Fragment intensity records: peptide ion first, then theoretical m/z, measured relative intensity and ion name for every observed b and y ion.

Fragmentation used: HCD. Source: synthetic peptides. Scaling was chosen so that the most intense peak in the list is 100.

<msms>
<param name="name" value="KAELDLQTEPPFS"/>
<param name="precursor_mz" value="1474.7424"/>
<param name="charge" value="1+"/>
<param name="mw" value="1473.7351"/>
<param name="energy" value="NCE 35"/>
<mzs>1369.700 1125.579 1028.526 899.483 798.436 670.377 557.293 447.224 442.266 350.171 329.182 253.118 200.139</mzs>
<intensities>2.0 3.0 39.0 12.0 17.0 18.0 25.0 100.0 11.0 15.0 7.0 3.0 3.0</intensities>
<ann>"b(12)" "b(10)" "b(9)" "b(8)" "b(7)" "b(6)" "b(5)" "y(4)" "b(4)" "y(3)" "b(3)" "y(2)" "b(2)"</ann>
</msms>

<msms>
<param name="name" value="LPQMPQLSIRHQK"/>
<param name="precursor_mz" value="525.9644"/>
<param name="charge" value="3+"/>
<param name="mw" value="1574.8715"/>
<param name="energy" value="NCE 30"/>
<mzs>1106.643 1009.590 881.532 768.448 731.901 683.375 681.415 619.345 568.331 553.825 470.243 412.230 339.203 275.171 211.144 147.113</mzs>
<intensities>19.1 2.4 9.5 11.9 57.2 59.5 4.8 85.8 4.8 100.0 4.8 2.4 7.1 2.4 9.5 7.1</intensities>
<ann>"y(9)" "y(8)" "y(7)" "y(6)" "y(12)^2" "y(11)^2" "y(5)" "y(10)^2" "y(4)" "y(9)^2" "b(4)" "y(3)" "b(3)" "y(2)" "b(2)" "y(1)"</ann>
</msms>

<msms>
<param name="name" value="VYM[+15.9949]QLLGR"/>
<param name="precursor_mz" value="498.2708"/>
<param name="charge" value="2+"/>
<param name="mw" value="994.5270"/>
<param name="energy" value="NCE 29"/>
<mzs>896.466 733.403 651.317 586.367 538.233 458.309 448.737 410.174 367.205 345.224 263.139 232.140 175.119</mzs>
<intensities>22.0 100.0 3.0 84.0 4.0 35.0 40.0 10.0 23.0 34.0 26.0 31.0 6.0</intensities>
<ann>"y(7)" "y(6)" "b(5)" "y(5)" "b(4)" "y(4)" "y(7)^2" "b(3)" "y(6)^2" "y(3)" "b(2)" "y(2)" "y(1)"</ann>
</msms>

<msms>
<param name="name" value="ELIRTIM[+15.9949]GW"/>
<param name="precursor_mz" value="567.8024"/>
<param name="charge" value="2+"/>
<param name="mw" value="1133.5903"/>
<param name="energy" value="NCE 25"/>
<mzs>1005.555 930.508 892.471 873.486 779.387 726.451 623.286 613.367 522.238 512.319 503.281 465.758 446.739 437.247 409.154 356.218 262.119 243.134 205.097</mzs>
<intensities>2.0 28.0 32.0 70.0 25.0 24.0 4.0 4.0 2.0 8.0 1.0 1.0 2.0 3.0 32.0 2.0 100.0 18.0 32.0</intensities>
<ann>"y(8)" "b(8)" "y(7)" "b(7)" "y(6)" "b(6)" "y(5)" "b(5)" "y(4)" "b(4)" "y(8)^2" "b(8)^2" "y(7)^2" "b(7)^2" "y(3)" "b(3)" "y(2)" "b(2)" "y(1)"</ann>
</msms>

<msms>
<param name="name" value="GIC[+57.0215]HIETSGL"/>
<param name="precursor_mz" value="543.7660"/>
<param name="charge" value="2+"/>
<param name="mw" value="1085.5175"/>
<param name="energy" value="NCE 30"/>
<mzs>955.430 916.419 898.409 811.377 756.389 710.329 619.330 581.286 506.246 478.219 468.202 449.708 406.192 377.203 355.668 331.143 276.155 189.123 171.113 132.102</mzs>
<intensities>29.0 11.0 22.0 25.0 2.0 42.0 1.0 35.0 2.0 4.0 21.0 2.0 2.0 11.0 2.0 3.0 25.0 100.0 12.0 70.0</intensities>
<ann>"b(9)" "y(8)" "b(8)" "b(7)" "y(7)" "b(6)" "y(6)" "b(5)" "y(5)" "b(9)^2" "b(4)" "b(8)^2" "b(7)^2" "y(4)" "b(6)^2" "b(3)" "y(3)" "y(2)" "b(2)" "y(1)"</ann>
</msms>

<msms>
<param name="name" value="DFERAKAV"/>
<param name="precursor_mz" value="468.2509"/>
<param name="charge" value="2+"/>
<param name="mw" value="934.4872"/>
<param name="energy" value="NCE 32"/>
<mzs>818.416 747.378 673.399 619.283 548.246 544.357 410.737 409.711 263.103 189.123 118.086</mzs>
<intensities>24.0 100.0 41.0 13.0 12.0 16.0 17.0 77.0 22.0 57.0 27.0</intensities>
<ann>"b(7)" "b(6)" "y(6)" "b(5)" "b(4)" "y(5)" "y(7)^2" "b(7)^2" "b(2)" "y(2)" "y(1)"</ann>
</msms>

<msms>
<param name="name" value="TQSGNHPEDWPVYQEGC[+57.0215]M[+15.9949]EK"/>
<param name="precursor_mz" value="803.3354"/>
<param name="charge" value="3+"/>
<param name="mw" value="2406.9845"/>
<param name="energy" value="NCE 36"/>
<mzs>1348.592 1256.529 1249.523 1159.476 1152.470 1060.407 966.391 897.344 851.364 769.286 722.322 640.243 625.269 583.221 423.191 317.146 276.155 230.114 212.099 147.113</mzs>
<intensities>12.6 8.0 6.9 8.0 79.3 52.9 90.8 29.9 11.5 65.5 11.5 70.1 100.0 18.4 36.8 10.3 13.8 57.5 11.5 20.7</intensities>
<ann>"b(12)" "y(10)" "b(11)" "y(9)" "b(10)" "y(8)" "b(9)" "y(7)" "b(8)" "y(6)" "b(7)" "y(5)" "b(6)" "y(4)" "y(3)" "b(3)" "y(2)" "b(2)" "y(3)^2" "y(1)"</ann>
</msms>